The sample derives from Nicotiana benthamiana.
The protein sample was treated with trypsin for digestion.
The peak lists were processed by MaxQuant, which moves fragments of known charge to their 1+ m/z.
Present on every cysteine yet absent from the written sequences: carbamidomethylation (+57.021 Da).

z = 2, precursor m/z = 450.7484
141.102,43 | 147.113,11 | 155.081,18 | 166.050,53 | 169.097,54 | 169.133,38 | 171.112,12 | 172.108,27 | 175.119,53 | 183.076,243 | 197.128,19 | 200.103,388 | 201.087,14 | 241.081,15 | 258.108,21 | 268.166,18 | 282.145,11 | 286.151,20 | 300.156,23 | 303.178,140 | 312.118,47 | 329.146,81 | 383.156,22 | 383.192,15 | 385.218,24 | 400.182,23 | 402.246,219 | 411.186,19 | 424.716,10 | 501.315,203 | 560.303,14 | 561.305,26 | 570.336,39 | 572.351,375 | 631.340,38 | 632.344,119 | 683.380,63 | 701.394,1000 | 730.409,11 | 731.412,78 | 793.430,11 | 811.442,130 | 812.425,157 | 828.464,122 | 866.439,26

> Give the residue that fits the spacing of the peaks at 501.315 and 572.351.
The match is alanine (A): gap 71.036, residue mass 71.037.

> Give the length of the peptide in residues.
9 residues in total.

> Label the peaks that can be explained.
{"175.119": "y1 +R", "303.178": "y3 +GA", "402.246": "y4 +V", "501.315": "y5 +V", "572.351": "y6 +A", "701.394": "y7 +E", "200.103": "b2 +AQ", "329.146": "b3 +E", "400.182": "b4 +A", "286.151": "y3-17", "385.218": "y4-17", "683.380": "y7-18", "811.442": "y8-18", "812.425": "y8-17", "183.076": "b2-17", "312.118": "b3-17", "383.156": "b4-17", "172.108": "a2", "171.112": "internal AV", "201.087": "internal EA", "258.108": "internal QE", "282.145": "internal EAV-18", "300.156": "internal EAV"}

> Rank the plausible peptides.
AQEAVVGAR (confidence 99%)

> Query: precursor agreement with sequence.
Theory gives m/z 450.7485; the error is then -0.3 ppm.

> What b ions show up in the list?
b2, b3 and b4.

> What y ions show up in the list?
y1, y3, y4, y5, y6 and y7.